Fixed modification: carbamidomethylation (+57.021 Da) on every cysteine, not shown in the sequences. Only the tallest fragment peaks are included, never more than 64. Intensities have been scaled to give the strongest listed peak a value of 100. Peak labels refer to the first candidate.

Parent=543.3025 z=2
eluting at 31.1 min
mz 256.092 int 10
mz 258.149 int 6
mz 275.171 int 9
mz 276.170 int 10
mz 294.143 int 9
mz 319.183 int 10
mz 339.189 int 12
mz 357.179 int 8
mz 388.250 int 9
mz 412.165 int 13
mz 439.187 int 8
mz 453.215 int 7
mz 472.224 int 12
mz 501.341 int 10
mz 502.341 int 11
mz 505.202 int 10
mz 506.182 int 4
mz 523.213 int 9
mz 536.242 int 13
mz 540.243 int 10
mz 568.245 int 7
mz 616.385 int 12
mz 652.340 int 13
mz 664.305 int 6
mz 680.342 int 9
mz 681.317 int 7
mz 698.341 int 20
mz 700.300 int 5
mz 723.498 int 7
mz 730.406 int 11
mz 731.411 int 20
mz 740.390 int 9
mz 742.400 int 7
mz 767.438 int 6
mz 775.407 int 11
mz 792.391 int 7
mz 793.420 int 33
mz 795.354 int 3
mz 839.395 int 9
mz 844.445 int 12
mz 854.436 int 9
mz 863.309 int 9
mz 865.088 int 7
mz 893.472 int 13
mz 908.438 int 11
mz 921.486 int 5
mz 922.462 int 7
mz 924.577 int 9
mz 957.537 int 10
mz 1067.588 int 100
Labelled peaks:
275.171,y2
388.250,y3
501.341,y4
730.406,y6
844.445,y7
957.537,y8
698.341,b6
258.149,y2-NH3
453.215,b4-H2O
568.245,b5-NH3
680.342,b6-H2O
681.317,b6-NH3
793.420,b7-H2O
921.486,b8-H2O
922.462,b8-NH3
Ranked matches:
#1 QLNDNLIQK	99%
Modified residues: none
Calculated monoisotopic mass: 1084.5877 Da
Error: +2.6 ppm
Intensity explained: 28%
Bonds covered: 6 of 8
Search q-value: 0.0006
Precursor neutral mass: 1084.590 Da

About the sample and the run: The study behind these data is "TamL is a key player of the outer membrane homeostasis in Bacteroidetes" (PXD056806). Species sampled: Flavobacterium johnsoniae. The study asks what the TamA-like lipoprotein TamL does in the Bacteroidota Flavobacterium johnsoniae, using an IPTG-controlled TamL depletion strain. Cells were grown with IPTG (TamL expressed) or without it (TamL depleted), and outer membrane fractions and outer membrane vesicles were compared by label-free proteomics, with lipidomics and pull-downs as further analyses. Experimental condition: medium: CYE medium. Digestion of the proteins employed trypsin. Data were collected on timsTOF Pro.